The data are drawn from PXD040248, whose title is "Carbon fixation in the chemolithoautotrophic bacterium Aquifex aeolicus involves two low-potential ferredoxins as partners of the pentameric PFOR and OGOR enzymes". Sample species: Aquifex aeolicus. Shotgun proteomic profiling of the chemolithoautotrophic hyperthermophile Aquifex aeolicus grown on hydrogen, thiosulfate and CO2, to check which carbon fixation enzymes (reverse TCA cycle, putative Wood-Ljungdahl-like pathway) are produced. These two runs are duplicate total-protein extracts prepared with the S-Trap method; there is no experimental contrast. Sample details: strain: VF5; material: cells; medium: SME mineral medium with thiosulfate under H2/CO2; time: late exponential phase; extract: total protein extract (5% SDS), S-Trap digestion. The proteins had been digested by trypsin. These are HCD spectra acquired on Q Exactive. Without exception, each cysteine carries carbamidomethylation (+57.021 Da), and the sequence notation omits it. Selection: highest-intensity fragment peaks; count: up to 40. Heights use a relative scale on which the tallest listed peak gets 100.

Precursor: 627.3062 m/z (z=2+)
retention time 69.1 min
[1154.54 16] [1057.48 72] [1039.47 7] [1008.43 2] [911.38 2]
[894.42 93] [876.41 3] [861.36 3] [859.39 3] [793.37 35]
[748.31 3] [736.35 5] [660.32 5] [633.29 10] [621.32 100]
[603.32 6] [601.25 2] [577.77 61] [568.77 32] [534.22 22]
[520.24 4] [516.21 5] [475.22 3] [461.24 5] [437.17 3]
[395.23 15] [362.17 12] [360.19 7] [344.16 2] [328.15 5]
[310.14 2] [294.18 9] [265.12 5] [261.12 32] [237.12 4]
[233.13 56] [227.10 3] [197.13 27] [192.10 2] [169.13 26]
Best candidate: VPYTGDPETFK, probability 0.99
Formula: C58H84N12O19
Theoretical neutral mass: 1252.5976 Da
Matched intensity: 96%
Bonds covered: 8 of 10
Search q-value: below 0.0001
Marked peaks:
mz,ion
294.18,y2
395.23,y3
621.32,y5
736.35,y6
793.37,y7
894.42,y8
1057.48,y9
1154.54,y10
577.77,y10^2
197.13,b2
360.19,b3
461.24,b4
633.29,b6
859.39,b8
603.32,y5-18
876.41,y8-18
1039.47,y9-18
520.24,y9-18^2
568.77,y10-18^2
169.13,a2
227.10,int(PE)
233.13,int(PY-28)
237.12,int(YT-28)
261.12,int(PY)
265.12,int(YT)
310.14,int(PET-18)
328.15,int(PET)
344.16,int(PYT-18)
362.17,int(PYT)
437.17,int(YTGD)
475.22,int(PETF)
534.22,int(PYTGD)